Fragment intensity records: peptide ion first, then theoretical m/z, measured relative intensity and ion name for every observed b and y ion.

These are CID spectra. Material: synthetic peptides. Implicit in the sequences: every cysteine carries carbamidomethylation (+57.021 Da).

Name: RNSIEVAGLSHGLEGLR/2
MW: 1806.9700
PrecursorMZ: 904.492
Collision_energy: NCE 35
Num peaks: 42
345.224 500 y(3)
358.183 91 b(3)
414.222 45 b(8)(2+)
470.764 136 b(9)(2+)
471.267 91 b(4)
491.277 45 y(9)(2+)
555.307 91 y(11)(2+)
582.810 363 b(11)(2+)
587.351 45 y(5)
600.310 636 b(5)
604.841 91 y(12)(2+)
611.320 454 b(12)(2+)
644.373 318 y(6)
667.862 182 b(13)(2+)
669.362 45 y(13)(2+)
699.378 227 b(6)
725.904 91 y(14)(2+)
732.384 500 b(14)(2+)
760.894 454 b(15)(2+)
769.420 45 y(15)(2+)
770.416 227 b(7)
781.432 363 y(7)
817.436 409 b(16)(2+)
826.442 227 y(16)(2+)
827.437 318 b(8)
868.464 954 y(8)
940.521 363 b(9)
981.548 136 y(9)
1027.553 227 b(10)
1038.569 363 y(10)
1109.606 409 y(11)
1164.612 409 b(11)
1208.675 999 y(12)
1221.633 91 b(12)
1334.718 136 b(13)
1337.717 182 y(13)
1450.801 136 y(14)
1463.760 590 b(14)
1520.782 91 b(15)
1537.833 227 y(15)
1633.866 318 b(16)
1651.876 318 y(16)

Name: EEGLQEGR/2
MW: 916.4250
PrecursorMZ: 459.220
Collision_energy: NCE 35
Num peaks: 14
175.119 20 y(1)
232.140 390 y(2)
245.124 10 y(4)(2+)
259.092 50 b(2)
301.666 30 y(5)(2+)
330.177 120 y(6)(2+)
361.183 829 y(3)
394.698 10 y(7)(2+)
429.198 30 b(4)
489.242 999 y(4)
557.257 10 b(5)
602.326 30 y(5)
659.347 210 y(6)
686.299 10 b(6)

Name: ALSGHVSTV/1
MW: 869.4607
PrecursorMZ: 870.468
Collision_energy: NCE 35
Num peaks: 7
466.241 260 b(5)
542.293 50 y(5)
565.309 999 b(6)
599.315 60 y(6)
652.341 330 b(7)
686.347 160 y(7)
753.389 340 b(8)

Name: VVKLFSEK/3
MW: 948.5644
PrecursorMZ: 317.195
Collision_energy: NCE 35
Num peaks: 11
147.113 30 y(1)
199.144 50 b(2)
255.632 10 y(4)(2+)
294.199 20 b(5)(2+)
337.715 10 b(6)(2+)
363.187 50 y(3)
376.221 509 y(6)(2+)
425.755 999 y(7)(2+)
440.323 10 b(4)
510.256 20 y(4)
623.340 40 y(5)

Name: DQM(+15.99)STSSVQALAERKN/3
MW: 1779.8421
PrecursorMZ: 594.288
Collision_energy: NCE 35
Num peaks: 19
209.132 20 y(3)(2+)
244.093 140 b(2)
391.128 90 b(3)
417.257 20 y(3)
465.262 10 y(8)(2+)
478.160 30 b(4)
514.796 20 y(9)(2+)
546.299 20 y(4)
558.312 80 y(10)(2+)
579.208 10 b(5)
601.828 110 y(11)(2+)
617.337 20 y(5)
652.352 180 y(12)(2+)
695.868 579 y(13)(2+)
730.421 10 y(6)
760.854 200 b(14)(2+)
769.386 999 y(14)(2+)
801.458 10 y(7)
824.902 40 b(15)(2+)

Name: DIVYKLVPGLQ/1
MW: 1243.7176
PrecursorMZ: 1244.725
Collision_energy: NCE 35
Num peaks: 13
414.235 30 y(4)
491.250 60 b(4)
513.303 10 y(5)
619.345 60 b(5)
732.429 260 b(6)
754.482 20 y(7)
831.497 999 b(7)
917.545 30 y(8)
928.550 40 b(8)
985.572 40 b(9)
1016.614 10 y(9)
1098.656 450 b(10)
1129.698 50 y(10)

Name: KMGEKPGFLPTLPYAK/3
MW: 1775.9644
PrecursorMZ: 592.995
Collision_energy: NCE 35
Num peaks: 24
260.143 10 b(2)
395.229 210 y(7)(2+)
438.226 20 b(8)(2+)
446.207 40 b(4)
451.771 30 y(8)(2+)
478.266 110 y(4)
494.768 150 b(9)(2+)
543.294 80 b(10)(2+)
574.302 90 b(5)
650.360 50 b(12)(2+)
666.390 20 y(12)(2+)
692.398 40 y(6)
698.886 20 b(13)(2+)
728.376 10 b(7)
730.911 20 y(13)(2+)
759.422 360 y(14)(2+)
780.418 40 b(14)(2+)
789.451 500 y(7)
815.937 90 b(15)(2+)
824.942 999 y(15)(2+)
875.444 20 b(8)
902.535 30 y(8)
988.528 90 b(9)
1203.677 60 y(11)

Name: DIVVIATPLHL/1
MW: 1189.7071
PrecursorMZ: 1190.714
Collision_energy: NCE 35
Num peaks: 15
382.245 20 y(3)
427.255 130 b(4)
479.298 839 y(4)
540.339 110 b(5)
580.345 280 y(5)
611.376 160 b(6)
651.382 210 y(6)
712.424 270 b(7)
764.466 160 y(7)
809.477 50 b(8)
863.535 140 y(8)
922.561 80 b(9)
962.603 70 y(9)
1059.620 999 b(10)
1075.687 190 y(10)

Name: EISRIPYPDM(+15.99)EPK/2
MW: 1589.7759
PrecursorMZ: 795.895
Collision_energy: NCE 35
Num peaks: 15
244.166 227 y(2)
486.267 182 b(4)
520.244 500 y(4)
599.351 272 b(5)
631.316 45 y(10)(2+)
674.832 91 y(11)(2+)
731.374 227 y(12)(2+)
732.323 545 y(6)
859.467 636 b(7)
992.439 363 y(8)
1071.547 999 b(9)
1105.523 91 y(9)
1218.582 45 b(10)
1347.625 454 b(11)
1348.657 272 y(11)

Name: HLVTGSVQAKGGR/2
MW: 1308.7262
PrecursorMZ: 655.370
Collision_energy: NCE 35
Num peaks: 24
251.150 380 b(2)
289.162 70 y(3)
350.219 100 b(3)
417.257 40 y(4)
451.266 50 b(4)
480.765 40 y(10)(2+)
488.294 60 y(5)
508.288 30 b(5)
530.299 130 y(11)(2+)
568.315 30 b(12)(2+)
586.841 310 y(12)(2+)
595.320 30 b(6)
616.353 100 y(6)
694.388 50 b(7)
715.421 60 y(7)
802.453 80 y(8)
822.447 40 b(8)
859.474 240 y(9)
893.484 40 b(9)
960.522 649 y(10)
1021.579 70 b(10)
1059.591 999 y(11)
1135.622 20 b(12)
1172.675 70 y(12)

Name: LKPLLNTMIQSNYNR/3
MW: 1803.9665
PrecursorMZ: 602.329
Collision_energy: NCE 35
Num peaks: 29
242.186 140 b(2)
289.162 50 y(2)
327.154 30 y(5)(2+)
339.239 10 b(3)
390.753 20 b(7)(2+)
391.183 120 y(6)(2+)
447.725 210 y(7)(2+)
452.225 190 y(3)
456.273 70 b(8)(2+)
513.245 140 y(8)(2+)
563.769 70 y(9)(2+)
565.407 70 b(5)
566.268 220 y(4)
576.844 210 b(10)(2+)
620.791 70 y(10)(2+)
653.300 589 y(5)
677.333 100 y(11)(2+)
679.450 50 b(6)
758.913 190 b(13)(2+)
780.498 70 b(7)
781.359 579 y(6)
782.401 999 y(13)(2+)
815.935 30 b(14)(2+)
846.448 20 y(14)(2+)
894.443 200 y(7)
911.538 260 b(8)
1024.622 180 b(9)
1025.483 90 y(8)
1152.681 20 b(10)

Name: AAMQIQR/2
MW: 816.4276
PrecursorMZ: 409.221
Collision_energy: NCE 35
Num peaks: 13
143.081 60 b(2)
175.119 140 y(1)
274.122 70 b(3)
303.178 210 y(2)
338.184 999 y(5)(2+)
373.703 110 y(6)(2+)
402.181 80 b(4)
416.262 260 y(3)
515.265 140 b(5)
544.320 320 y(4)
643.323 110 b(6)
675.361 310 y(5)
746.398 10 y(6)